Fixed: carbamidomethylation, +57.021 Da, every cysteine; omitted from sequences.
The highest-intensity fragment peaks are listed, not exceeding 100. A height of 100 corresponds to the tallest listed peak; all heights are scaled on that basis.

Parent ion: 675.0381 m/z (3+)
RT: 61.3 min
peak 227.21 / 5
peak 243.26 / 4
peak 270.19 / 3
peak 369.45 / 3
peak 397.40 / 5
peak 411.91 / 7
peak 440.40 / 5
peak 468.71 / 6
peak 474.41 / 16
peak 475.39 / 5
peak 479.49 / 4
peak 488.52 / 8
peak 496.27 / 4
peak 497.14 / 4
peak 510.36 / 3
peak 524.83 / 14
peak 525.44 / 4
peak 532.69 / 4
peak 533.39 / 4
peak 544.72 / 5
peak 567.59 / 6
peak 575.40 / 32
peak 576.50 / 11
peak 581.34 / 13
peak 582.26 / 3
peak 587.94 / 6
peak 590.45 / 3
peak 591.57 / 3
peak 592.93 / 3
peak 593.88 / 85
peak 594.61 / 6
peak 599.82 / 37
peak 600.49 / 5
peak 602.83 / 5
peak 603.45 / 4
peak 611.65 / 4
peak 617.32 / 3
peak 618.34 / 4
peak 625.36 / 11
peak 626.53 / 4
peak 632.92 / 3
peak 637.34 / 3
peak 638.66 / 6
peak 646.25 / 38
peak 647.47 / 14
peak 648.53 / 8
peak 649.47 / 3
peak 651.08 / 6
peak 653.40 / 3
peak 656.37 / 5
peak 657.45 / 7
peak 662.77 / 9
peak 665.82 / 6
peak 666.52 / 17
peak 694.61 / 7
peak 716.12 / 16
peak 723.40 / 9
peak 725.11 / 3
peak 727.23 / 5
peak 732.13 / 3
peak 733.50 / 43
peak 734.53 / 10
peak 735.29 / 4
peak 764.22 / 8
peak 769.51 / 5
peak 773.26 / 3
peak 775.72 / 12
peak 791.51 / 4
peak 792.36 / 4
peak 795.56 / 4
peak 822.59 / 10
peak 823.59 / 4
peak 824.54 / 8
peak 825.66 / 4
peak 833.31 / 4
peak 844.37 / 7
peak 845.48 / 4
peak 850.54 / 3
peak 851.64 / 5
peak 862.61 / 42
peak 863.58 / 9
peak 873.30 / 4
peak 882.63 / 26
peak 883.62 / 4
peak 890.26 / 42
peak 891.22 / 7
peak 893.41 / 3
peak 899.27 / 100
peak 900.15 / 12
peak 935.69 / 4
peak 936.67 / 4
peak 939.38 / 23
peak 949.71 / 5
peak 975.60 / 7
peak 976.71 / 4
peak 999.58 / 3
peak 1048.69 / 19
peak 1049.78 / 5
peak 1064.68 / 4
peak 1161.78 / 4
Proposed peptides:
1. LLPGDGIGPEVLESATDVLK (prob. 99%)
Monoisotopic mass: 2022.0885 Da; Precursor error: +2.0 ppm; Explained intensity: 52%; Bonds covered: 11 of 19; Species: Bacillus subtilis; Termini: one end was not made by the enzyme
Fragment ions: 227.21 b2; 243.26 y2-NH3; 474.41 y4; 524.83 b11^2; 575.40 y5; 576.50 y5 13C; 581.34 b12^2; 646.25 b13^2; 666.52 b7; 716.12 b15-H2O^2; 723.40 b8; 733.50 y7; 734.53 y7 13C; 775.72 b16^2; 850.54 y17^2; 862.61 y8; 863.58 y8 13C; 882.63 b18^2; 890.26 y18-H2O^2; 899.27 y18^2; 939.38 b19^2; 975.60 y9; 976.71 y9 13C; 1048.69 b11; 1049.78 b11 13C; 1161.78 b12

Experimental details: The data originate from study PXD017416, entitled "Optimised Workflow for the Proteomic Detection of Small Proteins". Sampled organism(s): Bacillus subtilis subsp. subtilis str. 168. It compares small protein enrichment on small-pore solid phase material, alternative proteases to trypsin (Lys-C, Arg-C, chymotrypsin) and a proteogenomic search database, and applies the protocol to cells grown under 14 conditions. Protease: trypsin. Method used for fragmentation: CID. Low-resolution MS/MS; allow 0.5 m/z on fragment masses.